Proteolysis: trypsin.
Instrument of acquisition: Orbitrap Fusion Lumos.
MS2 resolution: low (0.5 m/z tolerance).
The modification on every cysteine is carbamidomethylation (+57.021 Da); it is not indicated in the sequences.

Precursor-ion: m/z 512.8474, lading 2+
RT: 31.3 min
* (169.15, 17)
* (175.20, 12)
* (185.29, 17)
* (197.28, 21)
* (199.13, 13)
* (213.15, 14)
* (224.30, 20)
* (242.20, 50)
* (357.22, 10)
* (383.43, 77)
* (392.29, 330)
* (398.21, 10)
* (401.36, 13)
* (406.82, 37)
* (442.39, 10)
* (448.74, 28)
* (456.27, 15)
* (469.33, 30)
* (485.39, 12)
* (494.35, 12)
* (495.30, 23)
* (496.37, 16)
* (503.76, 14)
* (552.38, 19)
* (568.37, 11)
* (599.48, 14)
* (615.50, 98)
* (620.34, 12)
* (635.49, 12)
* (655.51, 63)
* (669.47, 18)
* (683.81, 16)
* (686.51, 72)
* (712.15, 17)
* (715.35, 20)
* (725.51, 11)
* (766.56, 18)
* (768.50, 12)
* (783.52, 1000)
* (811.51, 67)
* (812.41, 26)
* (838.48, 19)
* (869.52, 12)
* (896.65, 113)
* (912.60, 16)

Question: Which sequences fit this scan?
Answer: KLPATILLR
Assignment confidence: 99%

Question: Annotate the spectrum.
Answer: {"224.30": "b2-18", "242.20": "b2", "392.29": "y7(2+) or b4-18", "448.74": "y8(2+)", "615.50": "y5", "686.51": "y6", "783.52": "y7", "896.65": "y8"}

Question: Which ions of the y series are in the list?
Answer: y5, y6, y7 and y8.